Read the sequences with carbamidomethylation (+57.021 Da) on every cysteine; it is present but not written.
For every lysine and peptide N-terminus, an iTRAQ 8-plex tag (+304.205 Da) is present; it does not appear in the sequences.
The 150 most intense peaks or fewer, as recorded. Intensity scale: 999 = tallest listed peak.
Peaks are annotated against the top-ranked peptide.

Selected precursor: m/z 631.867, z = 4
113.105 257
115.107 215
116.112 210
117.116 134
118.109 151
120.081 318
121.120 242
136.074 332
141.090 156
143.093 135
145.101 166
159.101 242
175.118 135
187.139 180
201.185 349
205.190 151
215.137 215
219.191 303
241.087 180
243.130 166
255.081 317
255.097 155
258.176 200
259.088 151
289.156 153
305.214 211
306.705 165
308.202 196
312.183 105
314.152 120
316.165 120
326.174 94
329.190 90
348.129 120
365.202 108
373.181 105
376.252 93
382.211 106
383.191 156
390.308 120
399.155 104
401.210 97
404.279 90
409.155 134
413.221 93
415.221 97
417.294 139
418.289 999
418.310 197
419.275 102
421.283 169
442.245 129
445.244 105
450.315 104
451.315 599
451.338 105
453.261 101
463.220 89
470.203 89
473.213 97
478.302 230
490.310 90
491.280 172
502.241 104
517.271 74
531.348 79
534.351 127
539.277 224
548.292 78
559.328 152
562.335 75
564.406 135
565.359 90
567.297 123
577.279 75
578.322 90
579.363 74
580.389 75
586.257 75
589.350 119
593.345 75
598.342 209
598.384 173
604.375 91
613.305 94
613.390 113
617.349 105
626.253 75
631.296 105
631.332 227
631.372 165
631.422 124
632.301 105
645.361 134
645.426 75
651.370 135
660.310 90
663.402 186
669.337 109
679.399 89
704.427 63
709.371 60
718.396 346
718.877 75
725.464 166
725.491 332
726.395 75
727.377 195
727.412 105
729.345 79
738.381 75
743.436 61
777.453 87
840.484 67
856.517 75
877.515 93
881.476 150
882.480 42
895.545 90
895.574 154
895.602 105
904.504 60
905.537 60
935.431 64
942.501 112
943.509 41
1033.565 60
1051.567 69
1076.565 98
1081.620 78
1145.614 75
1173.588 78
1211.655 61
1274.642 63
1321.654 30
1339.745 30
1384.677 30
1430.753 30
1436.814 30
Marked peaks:
b1: 418.289
y1: 451.315
b4: 725.491
reporter: 113.105
reporter: 121.120
reporter: 115.107
reporter: 116.112
y2: 598.342
reporter: 118.109
reporter: 117.116
y2-CH4SO: 534.351
a1: 390.308
b6: 895.602
y7-CH4SO: 1081.620
y7: 1145.614
y4: 840.484
y8: 1274.642
y3-H2O: 709.371
Proposed peptide: IPPIIGLLEEGFTIEM[Oxidation]K
Match confidence: 0.90
Modified residues: oxidation on M16 | Elemental formula: C103[13C]14H194N24[15N]2O32S | Cleavages seen: 8 of 16 | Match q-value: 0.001 | Residues the ladder does not order: P2-I4, I5-G6, L7-E9, G11-T13, I14-E15

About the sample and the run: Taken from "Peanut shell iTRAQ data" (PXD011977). Source organism: Arachis hypogaea. The protease used was trypsin. The instrument used was TripleTOF 5600.